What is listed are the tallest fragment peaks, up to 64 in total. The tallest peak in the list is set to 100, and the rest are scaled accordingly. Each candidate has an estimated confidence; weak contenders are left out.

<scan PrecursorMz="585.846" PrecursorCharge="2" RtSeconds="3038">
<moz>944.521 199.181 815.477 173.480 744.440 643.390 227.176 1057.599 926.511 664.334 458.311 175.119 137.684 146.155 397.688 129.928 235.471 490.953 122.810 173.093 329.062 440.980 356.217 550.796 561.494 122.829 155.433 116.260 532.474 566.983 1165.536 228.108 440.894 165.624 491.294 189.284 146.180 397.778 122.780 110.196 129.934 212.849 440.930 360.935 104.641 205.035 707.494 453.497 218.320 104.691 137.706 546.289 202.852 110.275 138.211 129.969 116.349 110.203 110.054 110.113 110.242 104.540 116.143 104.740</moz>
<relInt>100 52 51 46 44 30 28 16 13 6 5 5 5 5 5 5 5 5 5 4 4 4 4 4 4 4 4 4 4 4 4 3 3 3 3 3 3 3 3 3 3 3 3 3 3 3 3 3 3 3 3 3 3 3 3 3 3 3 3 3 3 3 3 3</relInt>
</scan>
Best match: ILEATGQVALR
Conf.: 0.99
Mods: none
Chemical formula: C51H91N15O16
Monoisotopic mass: 1169.6768 Da
Backbone bonds with an ion: 7 of 10
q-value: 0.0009
Order not fixed by the main ion series: G6-Q7, V8-L10
Peak labels:
- 173.093: internal AT
- 175.119: y1
- 199.181: a2
- 227.176: b2
- 356.217: b3
- 458.311: y4
- 643.390: y6
- 744.440: y7
- 815.477: y8
- 926.511: y9-H2O
- 944.521: y9
- 1057.599: y10

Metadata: The sample under study is from Nitratidesulfovibrio vulgaris str. Hildenborough. Experimental condition: strain: Hildenborough DSM 644; material: whole cell pellet; treatment: no sulfamethoxazole; dose: 0 µM; medium: hydrogen, acetate, sulfate; time: day 31, late stationary phase; extract: tryptic digest of crude extract. Protease used: trypsin. Note that the data were acquired on Orbitrap Fusion with HCD fragmentation.